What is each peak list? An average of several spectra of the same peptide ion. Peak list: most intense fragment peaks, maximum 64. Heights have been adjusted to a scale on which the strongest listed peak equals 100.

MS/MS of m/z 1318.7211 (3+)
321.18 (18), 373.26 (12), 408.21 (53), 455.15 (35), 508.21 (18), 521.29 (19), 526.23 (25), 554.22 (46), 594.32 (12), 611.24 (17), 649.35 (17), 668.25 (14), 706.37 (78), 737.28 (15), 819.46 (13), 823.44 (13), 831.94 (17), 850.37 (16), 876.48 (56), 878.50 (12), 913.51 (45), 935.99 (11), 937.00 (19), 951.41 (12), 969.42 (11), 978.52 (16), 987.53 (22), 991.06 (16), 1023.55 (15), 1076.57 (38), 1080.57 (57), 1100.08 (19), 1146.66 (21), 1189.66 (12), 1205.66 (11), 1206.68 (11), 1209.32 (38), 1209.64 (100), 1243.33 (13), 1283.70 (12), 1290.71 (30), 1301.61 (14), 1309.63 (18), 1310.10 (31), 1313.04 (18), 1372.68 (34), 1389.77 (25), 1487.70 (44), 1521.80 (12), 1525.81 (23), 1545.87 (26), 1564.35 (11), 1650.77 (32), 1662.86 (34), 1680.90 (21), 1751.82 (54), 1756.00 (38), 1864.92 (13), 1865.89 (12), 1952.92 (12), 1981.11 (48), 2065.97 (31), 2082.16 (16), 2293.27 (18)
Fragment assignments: 373.26 -> y3 +VVR | 913.51 -> y9 | 1076.57 -> y10 +Y | 1189.66 -> y11 +I | 1290.71 -> y12 +T | 1389.77 -> y13 +V | 1545.87 -> y15 +GV | 1756.00 -> y17 +PI | 878.50 -> y17^2+ | 1981.11 -> y19 +PQ | 991.06 -> y19^2+ | 2082.16 -> y20 +T | 1146.66 -> y22^2+ +PI | 1209.32 -> y35^3+ | 594.32 -> b6 | 1525.81 -> b15 | 1662.86 -> b16 +H | 831.94 -> b16^2+ | 937.00 -> b18^2+ +PI | 987.53 -> b19^2+ +T | 1100.08 -> b21^2+ +PQ | 1206.68 -> y23-NH3^2+ | 978.52 -> b19-H2O^2+ | 1313.04 -> prec-NH3^3+ | 1209.64 -> y35^3+ isotope
Top hit: LNTPPAPHGEGELIVHPITPQPIGVVTIYPGISADVVR, probability 0.90
Share of listed intensity explained: 41%
Cleavages seen: 14 of 37
From protein: L-asparaginase 1 (ansA, P0A962)
Protein positions: 190-227
Taxon: Escherichia coli
Order taken from the database: L1-T3, P4-A6, P7-V15, P17-I18, P20-Q21, P22-I23, G24-V25, P30-D35, V36-R38

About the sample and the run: Species: Escherichia coli. The data were collected using HCD fragmentation.